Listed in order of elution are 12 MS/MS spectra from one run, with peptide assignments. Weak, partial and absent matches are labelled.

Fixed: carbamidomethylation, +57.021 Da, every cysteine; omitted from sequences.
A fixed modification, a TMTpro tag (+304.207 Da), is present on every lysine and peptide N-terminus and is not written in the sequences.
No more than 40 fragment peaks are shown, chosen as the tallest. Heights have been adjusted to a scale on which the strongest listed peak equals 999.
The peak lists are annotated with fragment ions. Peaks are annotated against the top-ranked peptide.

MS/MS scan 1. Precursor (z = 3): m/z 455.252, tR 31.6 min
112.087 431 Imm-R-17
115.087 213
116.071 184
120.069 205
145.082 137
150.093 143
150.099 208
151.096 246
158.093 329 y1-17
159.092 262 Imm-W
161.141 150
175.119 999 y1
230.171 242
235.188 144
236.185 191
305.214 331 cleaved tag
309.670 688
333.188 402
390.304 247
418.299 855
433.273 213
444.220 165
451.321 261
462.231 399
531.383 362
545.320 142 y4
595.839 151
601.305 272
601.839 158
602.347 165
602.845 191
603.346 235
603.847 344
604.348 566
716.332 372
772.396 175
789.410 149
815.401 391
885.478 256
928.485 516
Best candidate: DRNEAWIR [likely, 70%]
Measured neutral mass: 1362.734 Da

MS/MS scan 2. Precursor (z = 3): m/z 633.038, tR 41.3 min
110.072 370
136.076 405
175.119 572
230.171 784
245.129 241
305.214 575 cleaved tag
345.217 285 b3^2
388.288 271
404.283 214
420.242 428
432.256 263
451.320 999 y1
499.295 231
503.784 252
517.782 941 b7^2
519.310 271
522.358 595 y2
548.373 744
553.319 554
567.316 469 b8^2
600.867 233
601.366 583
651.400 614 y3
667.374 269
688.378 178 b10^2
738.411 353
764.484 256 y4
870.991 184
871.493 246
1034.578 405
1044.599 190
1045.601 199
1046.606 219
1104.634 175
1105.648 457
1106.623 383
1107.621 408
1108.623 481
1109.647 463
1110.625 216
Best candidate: RLDSSGNVIEAK [near certain, 99%]
Modifications: only the fixed ones; Elemental formula: C69[13C]14H143N19[15N]4O26; Calculated monoisotopic mass: 1896.0926 Da; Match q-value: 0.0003; Measured neutral mass: 1896.092 Da; Order not fixed by the main ion series: R1-D3, S4-N7

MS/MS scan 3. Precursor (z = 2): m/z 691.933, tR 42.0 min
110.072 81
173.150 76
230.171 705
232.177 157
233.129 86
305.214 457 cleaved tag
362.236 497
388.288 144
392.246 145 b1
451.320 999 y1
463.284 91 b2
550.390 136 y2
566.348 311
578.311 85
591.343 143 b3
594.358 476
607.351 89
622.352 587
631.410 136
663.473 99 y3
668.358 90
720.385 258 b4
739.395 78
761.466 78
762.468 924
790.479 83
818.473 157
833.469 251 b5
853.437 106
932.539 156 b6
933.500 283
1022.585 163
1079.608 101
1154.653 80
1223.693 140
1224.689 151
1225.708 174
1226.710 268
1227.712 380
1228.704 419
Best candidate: SAQELVK [very likely, 90%]
Modifications: only the fixed ones; Elemental formula: C49[13C]14H109N11[15N]4O18; Calculated monoisotopic mass: 1381.8426 Da; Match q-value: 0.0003; Measured neutral mass: 1381.851 Da; Order not fixed by the main ion series: none
Apparently also in the isolation window: GPYPVDK, charge 2, m/z 692.41; its peaks: y2 566.348, b3 622.352, y4 762.468, b5 818.473, b6 933.500, y6 1022.585

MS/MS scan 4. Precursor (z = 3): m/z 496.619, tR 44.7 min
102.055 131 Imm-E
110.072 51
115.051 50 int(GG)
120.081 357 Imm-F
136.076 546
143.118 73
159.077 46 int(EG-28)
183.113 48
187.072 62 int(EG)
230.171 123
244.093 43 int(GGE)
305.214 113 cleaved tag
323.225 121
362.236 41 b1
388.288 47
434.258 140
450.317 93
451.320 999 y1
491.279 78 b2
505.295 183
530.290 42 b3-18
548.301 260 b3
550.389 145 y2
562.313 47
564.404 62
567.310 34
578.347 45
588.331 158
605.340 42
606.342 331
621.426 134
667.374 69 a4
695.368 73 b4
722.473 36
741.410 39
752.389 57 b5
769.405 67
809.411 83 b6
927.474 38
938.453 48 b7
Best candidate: GEGFGGEVK [near certain, 99%]
Modifications: only the fixed ones; Elemental formula: C54[13C]14H108N12[15N]4O20; Calculated monoisotopic mass: 1486.8277 Da; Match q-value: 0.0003; Measured neutral mass: 1486.835 Da; Order not fixed by the main ion series: none

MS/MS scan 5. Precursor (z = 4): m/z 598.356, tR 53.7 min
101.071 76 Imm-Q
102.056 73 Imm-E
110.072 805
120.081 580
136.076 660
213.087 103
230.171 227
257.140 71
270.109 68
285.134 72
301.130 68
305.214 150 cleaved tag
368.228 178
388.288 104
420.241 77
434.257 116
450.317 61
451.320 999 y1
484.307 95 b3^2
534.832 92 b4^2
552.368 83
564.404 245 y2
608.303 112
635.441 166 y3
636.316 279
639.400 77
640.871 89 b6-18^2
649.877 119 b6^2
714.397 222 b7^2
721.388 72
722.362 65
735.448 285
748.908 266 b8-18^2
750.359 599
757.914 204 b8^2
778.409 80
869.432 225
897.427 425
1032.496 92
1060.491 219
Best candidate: KTETETESLQALK [near certain, 99%]
Modifications: only the fixed ones; Elemental formula: C86[13C]21H183N19[15N]6O34; Calculated monoisotopic mass: 2389.3886 Da; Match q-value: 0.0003; Measured neutral mass: 2389.395 Da; Order not fixed by the main ion series: K1-E3, E5-T6, L9-Q10
Apparently also in the isolation window: ESDNFYHFK, charge 3, m/z 598.98; its peaks: b3 636.316, y3 735.448, b4 750.359, b5 897.427, b6 1060.491

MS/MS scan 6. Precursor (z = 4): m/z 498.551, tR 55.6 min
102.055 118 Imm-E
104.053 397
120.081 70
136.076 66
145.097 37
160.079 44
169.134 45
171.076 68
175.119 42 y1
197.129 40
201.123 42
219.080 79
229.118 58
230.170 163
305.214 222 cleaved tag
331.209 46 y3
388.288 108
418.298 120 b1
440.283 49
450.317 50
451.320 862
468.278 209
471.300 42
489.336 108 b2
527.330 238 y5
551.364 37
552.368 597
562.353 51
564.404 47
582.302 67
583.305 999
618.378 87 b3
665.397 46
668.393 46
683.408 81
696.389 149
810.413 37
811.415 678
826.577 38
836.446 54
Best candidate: LAEEGKLDPVVGR [very likely, 90%]
Modifications: only the fixed ones; Elemental formula: C76[13C]14H153N19[15N]4O26; Calculated monoisotopic mass: 1990.1708 Da; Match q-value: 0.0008; Measured neutral mass: 1990.175 Da; Order not fixed by the main ion series: E4-D8, P9-V10, V11-G12

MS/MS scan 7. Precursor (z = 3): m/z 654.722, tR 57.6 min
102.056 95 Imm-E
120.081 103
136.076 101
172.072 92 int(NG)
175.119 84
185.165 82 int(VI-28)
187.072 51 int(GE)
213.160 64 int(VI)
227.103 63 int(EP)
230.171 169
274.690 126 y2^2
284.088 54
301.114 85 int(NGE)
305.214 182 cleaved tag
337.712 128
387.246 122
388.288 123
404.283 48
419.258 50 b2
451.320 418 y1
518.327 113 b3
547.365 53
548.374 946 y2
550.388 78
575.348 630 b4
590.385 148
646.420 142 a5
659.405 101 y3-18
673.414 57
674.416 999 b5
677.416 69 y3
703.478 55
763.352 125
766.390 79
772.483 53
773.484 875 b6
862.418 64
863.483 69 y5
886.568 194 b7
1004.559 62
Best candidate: GGVGVVIVNGEEPK [near certain, 99%]
Modifications: only the fixed ones; Elemental formula: C75[13C]14H150N18[15N]4O26; Calculated monoisotopic mass: 1961.1443 Da; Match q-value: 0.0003; Measured neutral mass: 1961.144 Da; Order not fixed by the main ion series: G1-G2, V8-N9, G10-E11
Apparently also in the isolation window: TAIIEGDVVGGTCVNR, charge 3, m/z 655.68; its peaks: y1 175.119, b3 590.385, y7 763.352, y8 862.418, b7 1004.559

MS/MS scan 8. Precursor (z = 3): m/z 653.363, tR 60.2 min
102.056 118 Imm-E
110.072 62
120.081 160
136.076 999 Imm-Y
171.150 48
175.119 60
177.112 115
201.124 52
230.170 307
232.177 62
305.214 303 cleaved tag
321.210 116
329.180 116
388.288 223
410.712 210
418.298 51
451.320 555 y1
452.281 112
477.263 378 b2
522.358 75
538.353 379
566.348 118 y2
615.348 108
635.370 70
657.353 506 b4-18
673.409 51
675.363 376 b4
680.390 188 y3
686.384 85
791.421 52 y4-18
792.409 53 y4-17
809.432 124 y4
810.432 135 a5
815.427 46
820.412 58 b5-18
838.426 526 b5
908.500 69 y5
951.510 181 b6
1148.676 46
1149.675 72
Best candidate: GDPTYLVVENDK [near certain, 99%]
Modifications: only the fixed ones; Elemental formula: C75[13C]14H142N16[15N]4O28; Calculated monoisotopic mass: 1957.0654 Da; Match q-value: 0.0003; Measured neutral mass: 1957.067 Da; Order not fixed by the main ion series: G1-D2, P3-T4

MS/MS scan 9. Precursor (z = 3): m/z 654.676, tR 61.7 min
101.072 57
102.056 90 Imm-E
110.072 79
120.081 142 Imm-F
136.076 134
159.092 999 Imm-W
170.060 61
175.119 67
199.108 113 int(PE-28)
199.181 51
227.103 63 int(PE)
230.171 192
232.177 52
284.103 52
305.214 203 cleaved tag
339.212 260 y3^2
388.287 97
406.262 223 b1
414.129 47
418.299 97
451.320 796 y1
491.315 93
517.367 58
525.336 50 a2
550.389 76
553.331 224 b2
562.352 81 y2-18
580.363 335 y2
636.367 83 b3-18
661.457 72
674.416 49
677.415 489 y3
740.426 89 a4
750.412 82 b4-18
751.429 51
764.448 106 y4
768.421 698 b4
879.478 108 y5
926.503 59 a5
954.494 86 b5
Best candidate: TFTNWEDSPEK [near certain, 99%]
Modifications: only the fixed ones; Elemental formula: C76[13C]14H134N16[15N]4O28; Calculated monoisotopic mass: 1961.0028 Da; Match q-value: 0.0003; Measured neutral mass: 1961.006 Da; Order not fixed by the main ion series: T3-N4

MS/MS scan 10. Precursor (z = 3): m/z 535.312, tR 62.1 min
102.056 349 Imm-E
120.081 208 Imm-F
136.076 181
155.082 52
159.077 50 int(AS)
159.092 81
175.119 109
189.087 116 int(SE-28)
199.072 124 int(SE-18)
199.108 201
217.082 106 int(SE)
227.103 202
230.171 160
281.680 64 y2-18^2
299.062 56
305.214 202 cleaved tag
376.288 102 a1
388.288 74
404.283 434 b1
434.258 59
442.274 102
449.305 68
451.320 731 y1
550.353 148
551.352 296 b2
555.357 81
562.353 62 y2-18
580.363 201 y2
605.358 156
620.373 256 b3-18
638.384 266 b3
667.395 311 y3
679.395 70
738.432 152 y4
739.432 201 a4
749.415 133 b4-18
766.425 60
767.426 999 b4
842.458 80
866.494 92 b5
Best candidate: VFSEVASEK [near certain, 99%]
Modifications: only the fixed ones; Elemental formula: C60[13C]14H120N12[15N]4O22; Calculated monoisotopic mass: 1602.9114 Da; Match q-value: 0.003; Measured neutral mass: 1602.914 Da; Order not fixed by the main ion series: none

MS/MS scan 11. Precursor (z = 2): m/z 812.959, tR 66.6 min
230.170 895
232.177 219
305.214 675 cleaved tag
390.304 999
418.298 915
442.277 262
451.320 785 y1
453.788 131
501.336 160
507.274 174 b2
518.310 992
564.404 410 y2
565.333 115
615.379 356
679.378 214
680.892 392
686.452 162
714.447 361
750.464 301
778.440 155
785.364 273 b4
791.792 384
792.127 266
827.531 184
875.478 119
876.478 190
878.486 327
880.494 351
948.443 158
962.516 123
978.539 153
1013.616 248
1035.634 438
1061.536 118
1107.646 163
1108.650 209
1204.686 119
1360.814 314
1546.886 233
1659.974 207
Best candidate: SDYDYLIK [very likely, 90%]
Modifications: only the fixed ones; Elemental formula: C63[13C]14H119N11[15N]4O22; Calculated monoisotopic mass: 1623.9005 Da; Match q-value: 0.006; Measured neutral mass: 1623.903 Da; Order not fixed by the main ion series: S1-D2, Y3-D4, Y5-L6

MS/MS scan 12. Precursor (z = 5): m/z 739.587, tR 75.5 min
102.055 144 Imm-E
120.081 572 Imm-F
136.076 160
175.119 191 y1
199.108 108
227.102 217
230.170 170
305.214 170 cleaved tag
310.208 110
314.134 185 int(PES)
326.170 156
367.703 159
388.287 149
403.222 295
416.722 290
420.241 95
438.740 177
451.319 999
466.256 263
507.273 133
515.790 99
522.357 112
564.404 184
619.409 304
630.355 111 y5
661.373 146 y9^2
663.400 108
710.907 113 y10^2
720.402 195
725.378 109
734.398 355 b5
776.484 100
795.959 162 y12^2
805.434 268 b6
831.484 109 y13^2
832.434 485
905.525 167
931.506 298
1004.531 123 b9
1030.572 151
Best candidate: SIDGGAAAGFPESPEAAAEAGLVSGKDNIIDR [very likely, 90%]
Modifications: only the fixed ones; Elemental formula: C147[13C]14H259N39[15N]4O55; Calculated monoisotopic mass: 3692.9143 Da; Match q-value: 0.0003; Measured neutral mass: 3692.899 Da; Order not fixed by the main ion series: S1-G5, A7-G9, F10-E19, G21-L22, S24-D27, N28-D31

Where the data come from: The sample was sourced from Arabidopsis thaliana. The sample: material: seedlings; medium: MS solid medium. Proteolytic enzyme: trypsin. Acquisition details: instrument Q Exactive HF, fragmentation HCD.